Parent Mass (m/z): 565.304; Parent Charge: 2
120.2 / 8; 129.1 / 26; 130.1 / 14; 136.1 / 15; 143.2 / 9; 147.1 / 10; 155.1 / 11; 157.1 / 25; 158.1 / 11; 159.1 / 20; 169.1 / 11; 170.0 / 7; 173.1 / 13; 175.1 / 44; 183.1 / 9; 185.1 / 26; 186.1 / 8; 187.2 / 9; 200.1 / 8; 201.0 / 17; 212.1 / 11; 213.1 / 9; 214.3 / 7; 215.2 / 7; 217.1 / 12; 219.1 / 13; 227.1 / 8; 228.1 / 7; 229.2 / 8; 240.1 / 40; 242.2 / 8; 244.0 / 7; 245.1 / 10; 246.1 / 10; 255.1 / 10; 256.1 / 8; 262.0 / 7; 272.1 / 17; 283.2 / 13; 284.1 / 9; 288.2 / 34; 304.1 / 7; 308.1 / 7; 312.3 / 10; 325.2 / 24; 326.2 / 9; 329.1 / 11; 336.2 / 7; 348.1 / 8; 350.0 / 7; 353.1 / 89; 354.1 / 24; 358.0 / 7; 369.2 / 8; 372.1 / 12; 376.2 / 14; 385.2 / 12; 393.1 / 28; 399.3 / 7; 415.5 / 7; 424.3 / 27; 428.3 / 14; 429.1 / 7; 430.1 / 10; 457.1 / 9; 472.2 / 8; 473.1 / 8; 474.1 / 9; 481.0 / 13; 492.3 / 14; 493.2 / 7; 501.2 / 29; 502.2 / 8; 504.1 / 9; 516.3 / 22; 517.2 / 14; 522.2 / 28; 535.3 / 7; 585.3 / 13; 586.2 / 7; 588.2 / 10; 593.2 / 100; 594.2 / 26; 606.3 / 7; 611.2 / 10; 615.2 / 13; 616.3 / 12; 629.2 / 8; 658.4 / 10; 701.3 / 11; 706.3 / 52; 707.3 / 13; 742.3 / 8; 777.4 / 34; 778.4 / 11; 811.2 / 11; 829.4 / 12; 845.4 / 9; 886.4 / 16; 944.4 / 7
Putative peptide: (-18.01)-EQLAIAEFAR (confidence 99%)
Elemental formula: C51H80N14O15
Matched intensity: 41%
Bonds covered: 8 of 9
Taxon: Rattus norvegicus
Observed mass: 1128.593 Da
Residues whose order the peaks leave open: E1-Q2
Marked peaks: y1 at 175.1; a2 at 212.1; b2 at 240.1; y2 at 246.1; y5-H2O++ at 288.2; a3 at 325.2; b3-NH3 at 336.2; b3 at 353.1; b3 M+1 at 354.1; y3-NH3 at 376.2; y3 at 393.1; b4 at 424.3; y4 at 522.2; y5 at 593.2; y5 M+1 at 594.2; y6 at 706.3; y6 M+1 at 707.3; y7 at 777.4; y7 M+1 at 778.4

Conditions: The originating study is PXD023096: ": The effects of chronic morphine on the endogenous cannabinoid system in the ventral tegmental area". Material from Rattus norvegicus was analysed. Sample details: strain: Sprague Dawley; material: ventral tegmental area tissue; extract: RIPA lysate, SDS-PAGE in-gel trypsin digest. Instrument used: Orbitrap Fusion Lumos. Fragment masses are of low resolution, good to about 0.5 m/z.